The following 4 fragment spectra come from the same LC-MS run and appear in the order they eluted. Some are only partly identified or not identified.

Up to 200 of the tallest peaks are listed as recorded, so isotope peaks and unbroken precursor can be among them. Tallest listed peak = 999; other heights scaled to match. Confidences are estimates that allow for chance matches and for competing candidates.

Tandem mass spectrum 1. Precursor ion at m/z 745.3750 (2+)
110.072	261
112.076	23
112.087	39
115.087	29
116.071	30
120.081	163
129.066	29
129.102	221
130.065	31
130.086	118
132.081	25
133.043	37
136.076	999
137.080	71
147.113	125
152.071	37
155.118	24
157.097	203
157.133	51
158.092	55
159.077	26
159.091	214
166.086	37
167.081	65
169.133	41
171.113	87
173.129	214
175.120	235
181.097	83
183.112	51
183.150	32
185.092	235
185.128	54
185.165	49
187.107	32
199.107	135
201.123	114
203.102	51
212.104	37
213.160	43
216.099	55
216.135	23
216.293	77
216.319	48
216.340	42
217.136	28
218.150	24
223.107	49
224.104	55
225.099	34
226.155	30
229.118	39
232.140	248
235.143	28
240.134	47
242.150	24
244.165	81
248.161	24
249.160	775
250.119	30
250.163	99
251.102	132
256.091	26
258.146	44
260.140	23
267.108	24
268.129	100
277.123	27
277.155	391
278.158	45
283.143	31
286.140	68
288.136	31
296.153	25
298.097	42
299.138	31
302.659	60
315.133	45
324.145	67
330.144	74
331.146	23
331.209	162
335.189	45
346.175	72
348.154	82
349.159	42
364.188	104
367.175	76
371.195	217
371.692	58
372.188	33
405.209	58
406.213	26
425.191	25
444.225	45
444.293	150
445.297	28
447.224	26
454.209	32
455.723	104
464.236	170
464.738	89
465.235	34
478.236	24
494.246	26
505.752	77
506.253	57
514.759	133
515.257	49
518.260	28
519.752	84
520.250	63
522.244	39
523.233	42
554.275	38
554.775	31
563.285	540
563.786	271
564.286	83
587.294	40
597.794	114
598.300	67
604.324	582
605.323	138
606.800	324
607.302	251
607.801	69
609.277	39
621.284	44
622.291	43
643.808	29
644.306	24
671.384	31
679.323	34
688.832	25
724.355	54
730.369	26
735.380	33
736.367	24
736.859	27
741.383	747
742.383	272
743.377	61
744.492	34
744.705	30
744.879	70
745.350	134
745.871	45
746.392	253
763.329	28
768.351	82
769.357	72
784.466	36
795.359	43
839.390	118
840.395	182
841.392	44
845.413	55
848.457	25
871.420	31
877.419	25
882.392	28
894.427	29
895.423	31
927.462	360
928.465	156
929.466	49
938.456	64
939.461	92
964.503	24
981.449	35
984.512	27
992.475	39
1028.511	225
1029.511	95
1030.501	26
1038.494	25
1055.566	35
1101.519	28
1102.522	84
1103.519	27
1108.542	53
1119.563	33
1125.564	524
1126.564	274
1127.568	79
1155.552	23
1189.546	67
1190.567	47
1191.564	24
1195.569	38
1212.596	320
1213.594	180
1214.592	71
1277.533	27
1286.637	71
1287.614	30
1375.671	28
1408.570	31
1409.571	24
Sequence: LYSPTWHC[Carbamidomethyl]IVGR selected as M+1
Confidence: secure, 99%
PTMs: carbamidomethylation on C8; Explained intensity: 70%; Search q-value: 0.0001
Peak annotations:
* 110.072 = immonium H
* 112.087 = immonium R-NH3
* 129.102 = internal VG-CO
* 133.043 = immonium C(cam)
* 136.076 = immonium Y
* 137.080 = immonium Y isotope
* 157.097 = internal VG
* 158.092 = y1-NH3
* 159.091 = immonium W
* 167.081 = internal SP-H2O
* 171.113 = internal PT-CO
* 175.120 = y1
* 181.097 = internal PT-H2O
* 185.092 = internal SP
* 185.165 = internal IV-CO
* 199.107 = internal PT
* 213.160 = internal IV
* 223.107 = internal YS-CO
* 232.140 = y2
* 249.160 = a2
* 250.163 = a2 isotope
* 251.102 = internal YS
* 260.140 = internal TW-CO
* 268.129 = internal SPT-H2O
* 277.155 = b2
* 278.158 = b2 isotope
* 286.140 = internal SPT
* 288.136 = internal TW
* 296.153 = internal WH-CO
* 298.097 = internal HC[Carbamidomethyl]
* 324.145 = internal WH
* 330.144 = internal YSP-H2O
* 331.146 = internal YSP-H2O isotope
* 331.209 = y3
* 346.175 = b3-H2O
* 348.154 = internal YSP
* 349.159 = internal YSP isotope
* 364.188 = b3
* 371.195 = y6++
* 425.191 = internal TWH
* 444.293 = y4
* 445.297 = y4 isotope
* 455.723 = y7-NH3++
* 464.236 = y7++
* 464.738 = y7++ isotope
* 465.235 = y7++ 2nd isotope
* 505.752 = y8-H2O++
* 506.253 = y8-H2O++ isotope
* 514.759 = y8++
* 515.257 = y8++ isotope
* 522.244 = internal PTWH
* 523.233 = b8++
* 554.275 = y9-H2O++
* 554.775 = y9-H2O++ isotope
* 563.285 = y9++
* 563.786 = y9++ isotope
* 564.286 = y9++ 2nd isotope
* 587.294 = y5-NH3
* 597.794 = y10-H2O++
* 598.300 = y10-H2O++ isotope
* 604.324 = y5
* 605.323 = y5 isotope
* 606.800 = y10++
* 607.302 = y10++ isotope
* 607.801 = y10++ 2nd isotope
* 679.323 = y11-H2O++
* 724.355 = y6-NH3
* 736.367 = parent-NH3++
* 741.383 = y6
* 742.383 = y6 isotope
* 744.879 = parent++
* 795.359 = internal PTWHC[Carbamidomethyl]I
* 927.462 = y7
* 928.465 = y7 isotope
* 929.466 = y7 2nd isotope
* 1028.511 = y8
* 1029.511 = y8 isotope
* 1108.542 = y9-NH3
* 1125.564 = y9
* 1126.564 = y9 isotope
* 1127.568 = y9 2nd isotope
* 1195.569 = y10-NH3
* 1212.596 = y10
* 1213.594 = y10 isotope
* 1214.592 = y10 2nd isotope

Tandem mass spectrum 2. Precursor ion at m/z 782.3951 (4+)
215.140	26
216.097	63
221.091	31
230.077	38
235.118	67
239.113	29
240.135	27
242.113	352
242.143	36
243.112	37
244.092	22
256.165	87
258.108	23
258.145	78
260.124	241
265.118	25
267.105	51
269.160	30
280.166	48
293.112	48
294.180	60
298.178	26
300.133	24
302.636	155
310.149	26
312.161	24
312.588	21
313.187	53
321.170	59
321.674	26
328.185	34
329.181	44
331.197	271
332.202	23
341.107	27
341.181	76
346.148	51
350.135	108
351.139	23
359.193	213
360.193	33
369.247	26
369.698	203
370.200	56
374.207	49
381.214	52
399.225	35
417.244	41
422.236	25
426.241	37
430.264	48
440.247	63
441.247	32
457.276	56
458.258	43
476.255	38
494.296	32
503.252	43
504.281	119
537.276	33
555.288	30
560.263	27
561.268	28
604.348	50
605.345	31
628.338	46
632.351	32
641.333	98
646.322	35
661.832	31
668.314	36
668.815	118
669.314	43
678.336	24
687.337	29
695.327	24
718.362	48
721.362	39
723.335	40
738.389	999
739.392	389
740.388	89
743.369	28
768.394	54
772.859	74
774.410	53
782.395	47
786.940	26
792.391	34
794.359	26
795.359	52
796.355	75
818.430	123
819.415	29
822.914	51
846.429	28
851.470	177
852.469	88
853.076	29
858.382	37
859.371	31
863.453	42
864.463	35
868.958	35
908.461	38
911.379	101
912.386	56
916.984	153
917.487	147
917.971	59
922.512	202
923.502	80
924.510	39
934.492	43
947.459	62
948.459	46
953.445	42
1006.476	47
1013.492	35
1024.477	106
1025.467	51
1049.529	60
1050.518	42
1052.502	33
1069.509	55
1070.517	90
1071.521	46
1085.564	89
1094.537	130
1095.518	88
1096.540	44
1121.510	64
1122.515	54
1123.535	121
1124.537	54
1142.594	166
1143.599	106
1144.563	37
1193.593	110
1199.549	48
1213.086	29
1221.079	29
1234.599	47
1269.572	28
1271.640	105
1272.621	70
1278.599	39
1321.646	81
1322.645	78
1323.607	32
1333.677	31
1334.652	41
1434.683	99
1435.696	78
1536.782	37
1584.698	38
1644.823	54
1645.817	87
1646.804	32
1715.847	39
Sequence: TTGVVLDSGDGVTHAAPIYEGYALPHSIER selected as M+1
Confidence: secure, 99%
PTMs: none; Explained intensity: 54%; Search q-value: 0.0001
Peak annotations:
* 221.091 = internal GY
* 230.077 = internal GDG
* 235.118 = internal PH
* 239.113 = internal TH
* 240.135 = internal AAP
* 242.113 = b3-H2O
* 256.165 = internal GVV
* 258.145 = internal TGV
* 260.124 = b3
* 265.118 = internal YE-CO
* 293.112 = internal YE
* 310.149 = internal THA
* 312.161 = y5-H2O++
* 321.170 = y5++
* 321.674 = y5++ isotope
* 328.185 = internal VLD
* 331.197 = a4
* 332.202 = a4 isotope
* 341.181 = b4-H2O
* 350.135 = internal YEG
* 351.139 = internal YEG isotope
* 359.193 = b4
* 360.193 = b4 isotope
* 369.247 = internal GVVL
* 369.698 = y6++
* 370.200 = y6++ isotope
* 374.207 = internal PIY
* 417.244 = y3
* 426.241 = y7++
* 430.264 = a5
* 440.247 = b5-H2O
* 441.247 = b5-H2O isotope
* 458.258 = b5
* 503.252 = internal PIYE
* 504.281 = y4
* 641.333 = y5
* 721.362 = y6-NH3
* 723.335 = internal PIYEGY
* 738.389 = y6
* 739.392 = y6 isotope
* 740.388 = y6 2nd isotope
* 822.914 = y14++
* 846.429 = b18++
* 851.470 = y7
* 852.469 = y7 isotope
* 922.512 = y8
* 1085.564 = y9
* 1142.594 = y10
* 1143.599 = y10 isotope
* 1271.640 = y11
* 1321.646 = b14-H2O
* 1322.645 = b14-H2O isotope
* 1334.652 = y25++
* 1434.683 = y12
* 1435.696 = y12 isotope
* 1644.823 = y14
* 1645.817 = y14 isotope
* 1715.847 = y15

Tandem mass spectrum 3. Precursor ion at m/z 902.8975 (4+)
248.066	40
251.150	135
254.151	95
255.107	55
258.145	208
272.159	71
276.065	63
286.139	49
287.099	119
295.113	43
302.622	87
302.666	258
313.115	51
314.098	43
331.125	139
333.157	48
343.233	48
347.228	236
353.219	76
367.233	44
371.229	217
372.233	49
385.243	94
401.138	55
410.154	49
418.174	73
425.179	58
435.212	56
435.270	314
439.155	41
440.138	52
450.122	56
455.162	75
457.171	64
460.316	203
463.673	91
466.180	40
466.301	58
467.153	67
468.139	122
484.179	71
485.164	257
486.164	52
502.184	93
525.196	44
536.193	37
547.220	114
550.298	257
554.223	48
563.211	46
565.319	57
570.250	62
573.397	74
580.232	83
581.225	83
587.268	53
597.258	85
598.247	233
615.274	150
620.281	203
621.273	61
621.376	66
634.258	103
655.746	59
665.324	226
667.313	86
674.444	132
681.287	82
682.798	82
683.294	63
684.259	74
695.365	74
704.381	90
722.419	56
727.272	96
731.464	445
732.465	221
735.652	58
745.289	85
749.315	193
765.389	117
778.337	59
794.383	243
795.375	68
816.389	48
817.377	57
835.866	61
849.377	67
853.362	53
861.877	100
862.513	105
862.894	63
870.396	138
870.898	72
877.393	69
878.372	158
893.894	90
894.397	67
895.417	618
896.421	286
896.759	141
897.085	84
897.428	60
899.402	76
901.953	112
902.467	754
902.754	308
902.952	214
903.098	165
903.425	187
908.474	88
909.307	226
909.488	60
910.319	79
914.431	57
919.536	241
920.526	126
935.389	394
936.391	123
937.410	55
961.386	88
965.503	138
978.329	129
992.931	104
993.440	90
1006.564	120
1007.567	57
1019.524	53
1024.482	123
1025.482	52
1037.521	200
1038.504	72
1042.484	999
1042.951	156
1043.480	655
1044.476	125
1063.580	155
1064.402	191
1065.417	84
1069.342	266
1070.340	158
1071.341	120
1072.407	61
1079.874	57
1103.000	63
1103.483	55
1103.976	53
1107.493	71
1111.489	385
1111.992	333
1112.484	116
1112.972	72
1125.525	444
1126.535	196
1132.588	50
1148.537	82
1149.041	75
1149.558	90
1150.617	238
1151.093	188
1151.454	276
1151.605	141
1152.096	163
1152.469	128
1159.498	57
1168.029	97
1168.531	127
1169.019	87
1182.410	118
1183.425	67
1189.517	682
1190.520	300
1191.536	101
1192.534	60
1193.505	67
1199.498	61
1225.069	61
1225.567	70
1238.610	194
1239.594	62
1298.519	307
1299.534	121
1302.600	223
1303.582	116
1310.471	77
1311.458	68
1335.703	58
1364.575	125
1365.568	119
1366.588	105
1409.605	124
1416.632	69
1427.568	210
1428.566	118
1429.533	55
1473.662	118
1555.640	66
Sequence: KEC[Carbamidomethyl]ESC[Carbamidomethyl]DC[Carbamidomethyl]LQGFQMC[Carbamidomethyl]HSLGGGTGSGMGTLLISK selected as M+3
Confidence: secure, 98%
PTMs: carbamidomethylation on C3, carbamidomethylation on C6, carbamidomethylation on C8 and carbamidomethylation on C15; Explained intensity: 15%; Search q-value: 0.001
Peak annotations:
* 258.145 = b2
* 347.228 = y3
* 418.174 = b3
* 455.162 = b7++
* 460.316 = y4
* 547.220 = b4
* 573.397 = y5
* 634.258 = b5
* 655.746 = b10++
* 674.444 = y6
* 684.259 = b11++
* 731.464 = y7
* 732.465 = y7 isotope
* 862.513 = y8
* 909.307 = b7
* 919.536 = y9
* 1006.564 = y10
* 1007.567 = y10 isotope
* 1063.580 = y11
* 1069.342 = b8
* 1070.340 = b8 isotope
* 1071.341 = b8 2nd isotope
* 1148.537 = y23++
* 1149.041 = y23++ isotope
* 1182.410 = b9
* 1310.471 = b10
* 1335.703 = y15
* 1429.533 = b26-NH3++

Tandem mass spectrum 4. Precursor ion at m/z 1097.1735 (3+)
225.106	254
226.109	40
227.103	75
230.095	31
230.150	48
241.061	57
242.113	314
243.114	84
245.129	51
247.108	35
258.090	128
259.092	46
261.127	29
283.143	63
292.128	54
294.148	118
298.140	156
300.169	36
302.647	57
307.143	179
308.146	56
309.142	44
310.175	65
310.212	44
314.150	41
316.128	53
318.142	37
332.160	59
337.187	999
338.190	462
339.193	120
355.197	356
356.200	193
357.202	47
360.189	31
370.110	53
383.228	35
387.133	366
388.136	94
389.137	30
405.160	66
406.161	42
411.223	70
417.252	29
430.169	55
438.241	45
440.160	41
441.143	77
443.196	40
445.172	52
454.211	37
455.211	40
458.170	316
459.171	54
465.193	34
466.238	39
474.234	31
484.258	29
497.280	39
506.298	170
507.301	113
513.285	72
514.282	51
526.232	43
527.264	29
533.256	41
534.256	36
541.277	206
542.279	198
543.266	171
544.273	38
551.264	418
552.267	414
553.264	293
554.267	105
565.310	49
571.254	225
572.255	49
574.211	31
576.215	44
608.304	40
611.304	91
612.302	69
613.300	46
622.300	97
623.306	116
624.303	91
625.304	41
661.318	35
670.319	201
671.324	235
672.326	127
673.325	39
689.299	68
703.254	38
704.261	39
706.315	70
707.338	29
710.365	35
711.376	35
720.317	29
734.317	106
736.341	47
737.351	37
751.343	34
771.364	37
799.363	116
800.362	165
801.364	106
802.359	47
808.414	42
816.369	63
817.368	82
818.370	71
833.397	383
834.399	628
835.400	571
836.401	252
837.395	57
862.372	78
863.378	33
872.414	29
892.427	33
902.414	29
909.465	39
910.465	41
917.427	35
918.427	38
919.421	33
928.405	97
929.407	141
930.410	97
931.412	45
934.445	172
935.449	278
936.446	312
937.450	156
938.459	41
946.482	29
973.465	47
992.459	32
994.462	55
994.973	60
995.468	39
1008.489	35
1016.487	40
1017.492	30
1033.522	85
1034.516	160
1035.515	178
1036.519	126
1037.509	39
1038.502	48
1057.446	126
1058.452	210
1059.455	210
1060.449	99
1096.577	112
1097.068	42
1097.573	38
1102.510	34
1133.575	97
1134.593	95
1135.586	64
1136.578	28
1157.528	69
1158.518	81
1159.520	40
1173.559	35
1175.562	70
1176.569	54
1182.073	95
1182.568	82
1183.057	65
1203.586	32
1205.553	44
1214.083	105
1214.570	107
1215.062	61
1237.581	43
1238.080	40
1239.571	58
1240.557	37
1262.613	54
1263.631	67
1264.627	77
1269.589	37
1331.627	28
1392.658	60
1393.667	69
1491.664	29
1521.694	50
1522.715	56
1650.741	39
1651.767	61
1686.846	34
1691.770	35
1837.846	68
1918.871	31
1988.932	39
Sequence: C[Carbamidomethyl]PEALYQPSFLGLEC[Carbamidomethyl]NGIHETTYNSIM[Oxidation]K selected as M+1
Confidence: favoured, 80%
Lower-ranked matches: C[Carbamidomethyl]PEALYQPSFLGLEC[Carbamidomethyl]N[Deamidated]GIHETTYNSIM[Oxidation]K, outside chance, 5%
The extra dalton could be deamidation or an isotope peak.
Peak annotations (best match):
* 230.095 = a2
* 230.150 = y2-CH4SO
* 258.090 = b2
* 259.092 = b2 isotope
* 294.148 = y2
* 387.133 = b3
* 388.136 = b3 isotope
* 389.137 = b3 2nd isotope
* 440.160 = b4-H2O
* 458.170 = b4
* 459.171 = b4 isotope
* 571.254 = b5
* 572.255 = b5 isotope
* 608.304 = y5
* 734.317 = b6
* 771.364 = y6
* 808.414 = y7-CH4SO
* 862.372 = b7
* 863.378 = b7 isotope
* 872.414 = y7
* 909.465 = y8-CH4SO
* 910.465 = y8-CH4SO isotope
* 973.465 = y8
* 1038.502 = y9-CH4SO
* 1102.510 = y9
* 1158.518 = b20++
* 1175.562 = y10-CH4SO
* 1176.569 = y10-CH4SO isotope
* 1182.073 = y21-CH4SO++
* 1182.568 = y21-CH4SO++ isotope
* 1205.553 = y21-NH3++
* 1214.083 = y21++
* 1239.571 = y10
* 1269.589 = y22-NH3++
* 1392.658 = y12-NH3
* 1393.667 = y12-NH3 isotope

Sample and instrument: The sample is from Echinococcus multilocularis. Conditions of this sample: material: metacestode vesicle tissue; method: nanoLC C18, Q Exactive, data-dependent label-free. Digestion enzyme: trypsin. Peptides were fragmented with HCD.